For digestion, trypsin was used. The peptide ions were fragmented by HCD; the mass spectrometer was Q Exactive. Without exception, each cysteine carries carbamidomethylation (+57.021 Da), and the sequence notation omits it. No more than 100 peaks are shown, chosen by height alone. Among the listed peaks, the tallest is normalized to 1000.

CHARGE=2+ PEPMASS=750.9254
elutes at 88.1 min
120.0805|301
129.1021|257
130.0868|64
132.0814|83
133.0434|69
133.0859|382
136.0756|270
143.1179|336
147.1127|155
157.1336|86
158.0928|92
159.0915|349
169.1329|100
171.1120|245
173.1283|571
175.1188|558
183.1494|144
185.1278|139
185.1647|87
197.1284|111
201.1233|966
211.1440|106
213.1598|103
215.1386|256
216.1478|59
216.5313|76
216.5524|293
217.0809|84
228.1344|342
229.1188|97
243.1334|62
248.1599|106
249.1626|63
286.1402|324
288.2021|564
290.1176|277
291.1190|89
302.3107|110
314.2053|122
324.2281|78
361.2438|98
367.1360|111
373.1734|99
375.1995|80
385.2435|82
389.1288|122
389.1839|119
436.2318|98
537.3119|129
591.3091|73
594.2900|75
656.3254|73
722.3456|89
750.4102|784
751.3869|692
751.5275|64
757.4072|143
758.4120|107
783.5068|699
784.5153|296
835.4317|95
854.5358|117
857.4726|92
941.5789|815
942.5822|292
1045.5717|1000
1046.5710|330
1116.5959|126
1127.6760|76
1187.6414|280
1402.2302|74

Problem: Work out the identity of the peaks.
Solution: 175.1188 = y1 | 288.2021 = y2 | 591.3091 = y5 | 722.3456 = y6 | 835.4317 = y7 | 1045.5717 = y9 | 1116.5959 = y10 | 1187.6414 = y11 | 201.1233 = b2 | 314.2053 = b3 | 385.2435 = b4 | 158.0928 = y1-NH3 | 173.1283 = a2 | 324.2281 = PLL internal | 1046.5710 = y9 M+1

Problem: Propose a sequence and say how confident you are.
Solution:
1) TVLAAPLLMSTDLR (confidence 99%)

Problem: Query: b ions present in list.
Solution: b2, b3 and b4.